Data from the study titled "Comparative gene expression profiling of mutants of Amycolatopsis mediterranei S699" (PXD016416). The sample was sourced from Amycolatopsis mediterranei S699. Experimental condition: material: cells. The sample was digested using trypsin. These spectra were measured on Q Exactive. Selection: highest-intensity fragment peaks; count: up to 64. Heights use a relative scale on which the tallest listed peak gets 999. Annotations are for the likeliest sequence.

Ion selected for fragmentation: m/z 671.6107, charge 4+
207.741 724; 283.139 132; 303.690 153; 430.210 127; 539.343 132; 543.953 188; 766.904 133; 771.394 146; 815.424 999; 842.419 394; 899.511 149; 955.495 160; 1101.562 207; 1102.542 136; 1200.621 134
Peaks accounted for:
y4: 539.343
y8: 899.511
y10 +SD: 1101.562
y11 +V: 1200.621
y15(2+): 766.904
y16(2+) +P: 815.424
y16(3+): 543.953
b8: 771.394
b9 +A: 842.419
b10 +L: 955.495
PGGA internal: 283.139
Peptide call: SELAAELGALVPGGAFVSDGFGVVHRK [0.90]
Mass error: +0.3 ppm
Matched intensity: 71%
Bonds covered: 9 of 26
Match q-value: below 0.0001
Protein match: Phosphoglycerate kinase (pgk, A0A9R0NVD3)
Residues: 135-161
Species: Amycolatopsis mediterranei
Observed mass: 2682.414 Da
Residues the ladder does not order: S1-G8, G13-F16, S18-D19, G20-V23, V24-K27